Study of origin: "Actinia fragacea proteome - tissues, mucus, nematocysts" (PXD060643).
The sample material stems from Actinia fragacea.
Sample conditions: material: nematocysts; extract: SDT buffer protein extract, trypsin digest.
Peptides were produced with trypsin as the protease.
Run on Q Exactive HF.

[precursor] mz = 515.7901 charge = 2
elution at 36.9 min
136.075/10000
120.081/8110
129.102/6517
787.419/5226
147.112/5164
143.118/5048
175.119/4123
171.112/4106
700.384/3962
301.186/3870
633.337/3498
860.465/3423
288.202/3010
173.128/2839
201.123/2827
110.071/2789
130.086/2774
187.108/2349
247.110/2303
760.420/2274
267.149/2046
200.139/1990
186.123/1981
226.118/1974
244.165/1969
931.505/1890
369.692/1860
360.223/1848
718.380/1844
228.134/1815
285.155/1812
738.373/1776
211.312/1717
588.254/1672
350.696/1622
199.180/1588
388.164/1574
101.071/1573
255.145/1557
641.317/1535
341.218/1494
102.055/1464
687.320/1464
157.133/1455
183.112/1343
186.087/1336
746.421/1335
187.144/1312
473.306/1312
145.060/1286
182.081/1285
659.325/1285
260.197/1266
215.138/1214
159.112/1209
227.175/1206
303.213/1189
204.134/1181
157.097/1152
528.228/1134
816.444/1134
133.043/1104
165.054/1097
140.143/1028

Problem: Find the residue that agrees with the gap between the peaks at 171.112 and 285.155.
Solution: The gap comes to 114.043. The residue that fits is asparagine (N), residue mass 114.043.

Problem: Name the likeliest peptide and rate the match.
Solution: VANLC[+57.0215]INVK [0.99]

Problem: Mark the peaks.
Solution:
  129.102 y1-H2O
  130.086 y1-NH3
  133.043 Imm-C(cam)
  143.118 a2
  147.112 y1
  171.112 b2
  285.155 b3
  360.223 y3
  388.164 internal-NLC[+57.0215]
  473.306 y4
  633.337 y5
  746.421 y6
  860.465 y7
  931.505 y8

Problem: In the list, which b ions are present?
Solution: b2 and b3.